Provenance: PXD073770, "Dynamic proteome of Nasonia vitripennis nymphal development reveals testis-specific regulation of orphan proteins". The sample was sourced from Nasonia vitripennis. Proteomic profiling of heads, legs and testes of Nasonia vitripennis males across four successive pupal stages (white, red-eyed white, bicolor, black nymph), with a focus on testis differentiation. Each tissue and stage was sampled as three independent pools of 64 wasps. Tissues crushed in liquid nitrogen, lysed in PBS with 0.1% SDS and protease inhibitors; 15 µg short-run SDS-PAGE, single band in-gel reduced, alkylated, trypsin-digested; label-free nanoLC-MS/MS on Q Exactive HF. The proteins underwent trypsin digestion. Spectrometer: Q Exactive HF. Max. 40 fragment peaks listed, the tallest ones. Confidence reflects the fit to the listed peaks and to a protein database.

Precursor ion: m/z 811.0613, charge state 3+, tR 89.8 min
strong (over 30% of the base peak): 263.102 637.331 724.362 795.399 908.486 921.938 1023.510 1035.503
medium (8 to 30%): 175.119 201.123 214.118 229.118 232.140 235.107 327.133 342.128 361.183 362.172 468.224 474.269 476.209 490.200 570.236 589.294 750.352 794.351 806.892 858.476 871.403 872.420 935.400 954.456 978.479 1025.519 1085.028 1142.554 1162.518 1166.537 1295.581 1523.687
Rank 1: FDVNITELPDEIDLASYIEGR with a sodium ion in place of a proton (+21.982 Da) (unlocalised), 0.90
Neutral mass: 2430.162 Da
What each peak is: y1 175.119; int(ID-CO) 201.123; int(VN) 214.118; int(ID) 229.118; y2 232.140; a2 235.107; b2 263.102; y3 361.183; b3 362.172; y4 474.269; b4 476.209; b5 589.294; y5 637.331; y6 724.362; y13^2+ 750.352; y7 795.399; y14^2+ 806.892; y15^2+ 871.403; y8 908.486; y16^2+ 921.938; y17^2+ 978.479; y9 1023.510; y18^2+ 1035.503; y19^2+ 1085.028; y20^2+ 1142.554; b10 1166.537; b11 1295.581; b13 1523.687